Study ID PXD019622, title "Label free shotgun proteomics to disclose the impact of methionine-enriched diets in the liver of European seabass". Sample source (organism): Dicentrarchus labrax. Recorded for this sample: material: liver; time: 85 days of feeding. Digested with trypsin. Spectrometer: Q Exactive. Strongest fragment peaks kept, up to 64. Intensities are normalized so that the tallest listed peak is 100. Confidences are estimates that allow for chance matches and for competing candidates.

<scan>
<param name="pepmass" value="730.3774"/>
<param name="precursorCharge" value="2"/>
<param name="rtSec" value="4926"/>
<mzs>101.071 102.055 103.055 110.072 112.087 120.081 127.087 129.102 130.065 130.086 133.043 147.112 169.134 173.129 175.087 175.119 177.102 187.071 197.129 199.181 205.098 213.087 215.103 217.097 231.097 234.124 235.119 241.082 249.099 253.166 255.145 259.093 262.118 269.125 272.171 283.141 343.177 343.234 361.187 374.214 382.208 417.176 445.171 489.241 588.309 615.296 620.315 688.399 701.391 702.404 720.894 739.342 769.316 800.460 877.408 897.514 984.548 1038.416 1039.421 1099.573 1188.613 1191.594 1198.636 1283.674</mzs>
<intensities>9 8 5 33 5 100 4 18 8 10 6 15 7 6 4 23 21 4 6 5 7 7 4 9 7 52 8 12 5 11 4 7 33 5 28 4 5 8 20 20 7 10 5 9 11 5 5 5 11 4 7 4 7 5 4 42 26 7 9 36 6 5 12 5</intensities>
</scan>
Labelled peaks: immonium Q 101.071, immonium R-NH3 112.087, immonium F 120.081, int. PV-CO 169.134, y(1) 175.119, int. DA 187.071, int. PV 197.129, int. VD 215.103, a(2) 234.124, b(2) 262.118, b(3)-H2O 343.177, b(3) 361.187, y(3) 374.214, y(4) 489.241, y(5) 588.309, y(6) 701.391, y(7) 800.460, y(8) 897.514, y(9) 984.548, y(10) 1099.573, y(11) 1198.636
Candidate peptides:
1. NFVDSPVIVDAQR	99%
Modified residues: none
Molecular formula: C64H102N18O21
Calculated monoisotopic mass: 1458.7467 Da
Explained intensity: 55%
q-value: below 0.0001
Protein: Glucosylceramidase (gba1, A0A8P4GHX6)
Residues: 427-439
Precursor neutral mass: 1458.740 Da